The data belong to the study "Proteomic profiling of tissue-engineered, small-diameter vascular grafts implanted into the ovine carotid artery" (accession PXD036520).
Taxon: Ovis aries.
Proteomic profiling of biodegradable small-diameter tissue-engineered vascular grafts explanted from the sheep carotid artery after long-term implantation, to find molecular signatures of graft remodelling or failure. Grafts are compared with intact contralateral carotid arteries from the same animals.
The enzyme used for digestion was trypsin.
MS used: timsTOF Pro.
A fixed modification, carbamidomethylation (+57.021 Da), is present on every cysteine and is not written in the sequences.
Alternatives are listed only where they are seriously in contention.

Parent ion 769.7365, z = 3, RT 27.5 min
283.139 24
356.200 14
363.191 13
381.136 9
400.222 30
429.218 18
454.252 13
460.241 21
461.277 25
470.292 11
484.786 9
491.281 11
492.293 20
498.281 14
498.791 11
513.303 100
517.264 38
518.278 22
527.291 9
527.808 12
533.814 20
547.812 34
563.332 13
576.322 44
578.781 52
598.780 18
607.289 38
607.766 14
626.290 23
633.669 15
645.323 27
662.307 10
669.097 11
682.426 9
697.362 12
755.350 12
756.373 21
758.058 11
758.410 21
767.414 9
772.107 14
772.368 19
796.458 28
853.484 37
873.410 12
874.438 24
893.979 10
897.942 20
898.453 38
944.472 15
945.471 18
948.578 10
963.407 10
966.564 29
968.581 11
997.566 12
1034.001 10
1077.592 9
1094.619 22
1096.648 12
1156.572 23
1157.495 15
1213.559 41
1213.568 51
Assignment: IKGDVPSVGLQGPDADLQGPESK
Est. probability: 99%
Modifications: none | Chemical formula: C99H163N27O36 | Calculated monoisotopic mass: 2306.1754 Da | Explained intensity: 53% | Protein's organism: Ovis aries | Order not shown by the fragments: I1-V5, P6-V8, P13-D14, A15-D16, E21-K23
Ions assigned: 283.14 -> internal-QGP, 363.19 -> y3, 400.22 -> internal-KGDV, 460.24 -> y4, 513.30 -> b5, 517.26 -> y5, 547.81 -> b11 2+, 576.32 -> b12 2+, 578.78 -> y11 2+, 598.78 -> y12-NH3 2+, 607.29 -> y12 2+, 645.32 -> y6, 662.31 -> y13-H2O 2+, 756.37 -> y15 2+, 758.41 -> y7, 796.46 -> b8, 853.48 -> b9, 897.94 -> y18 2+, 944.47 -> y9, 966.56 -> b10, 1077.59 -> b11-NH3, 1094.62 -> b11, 1213.57 -> y12